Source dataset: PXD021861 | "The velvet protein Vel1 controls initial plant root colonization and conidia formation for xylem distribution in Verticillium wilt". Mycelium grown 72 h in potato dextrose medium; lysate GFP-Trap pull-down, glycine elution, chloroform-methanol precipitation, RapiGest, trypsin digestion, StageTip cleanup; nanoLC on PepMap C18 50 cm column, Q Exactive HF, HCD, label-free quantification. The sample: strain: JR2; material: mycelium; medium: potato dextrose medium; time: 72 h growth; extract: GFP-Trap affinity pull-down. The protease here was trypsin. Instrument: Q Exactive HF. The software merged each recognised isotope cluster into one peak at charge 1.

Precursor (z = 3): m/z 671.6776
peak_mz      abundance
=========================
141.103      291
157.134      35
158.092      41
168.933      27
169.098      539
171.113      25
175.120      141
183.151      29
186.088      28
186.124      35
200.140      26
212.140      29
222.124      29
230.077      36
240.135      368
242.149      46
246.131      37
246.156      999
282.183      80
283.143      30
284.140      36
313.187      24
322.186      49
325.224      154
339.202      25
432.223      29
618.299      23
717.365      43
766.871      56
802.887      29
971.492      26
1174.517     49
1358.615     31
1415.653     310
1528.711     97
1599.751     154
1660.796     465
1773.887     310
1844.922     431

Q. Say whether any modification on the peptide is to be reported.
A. Modifications to report: none.

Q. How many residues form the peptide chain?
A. The peptide is 19 residues long.

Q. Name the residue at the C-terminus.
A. Arginine [R].

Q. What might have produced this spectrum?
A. APALGALTSENRDVWADAR - very high

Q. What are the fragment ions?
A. 141.103 -> a2, 158.092 -> y1-NH3, 169.098 -> b2, 171.113 -> internal LG, 175.120 -> y1, 212.140 -> a3, 222.124 -> b3-H2O, 240.135 -> b3, 242.149 -> internal ALG, 246.156 -> y2, 282.183 -> internal PAL, 313.187 -> internal ALGA, 339.202 -> internal PALG, 432.223 -> y4, 618.299 -> y5, 717.365 -> y6, 766.871 -> y13++, 971.492 -> y18++, 1660.796 -> y15, 1773.887 -> y16, 1844.922 -> y17

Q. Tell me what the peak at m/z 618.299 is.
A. The signal at m/z 618.299 is annotated y5: the last 5 residues (WADAR), charge 1+.

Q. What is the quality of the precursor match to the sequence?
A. The mass error is +1.7 ppm, as the calculated m/z is 671.6765.

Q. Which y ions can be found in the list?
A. y1, y2, y4, y5, y6, y13, y15, y16, y17 and y18.

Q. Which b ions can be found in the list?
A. b2 and b3.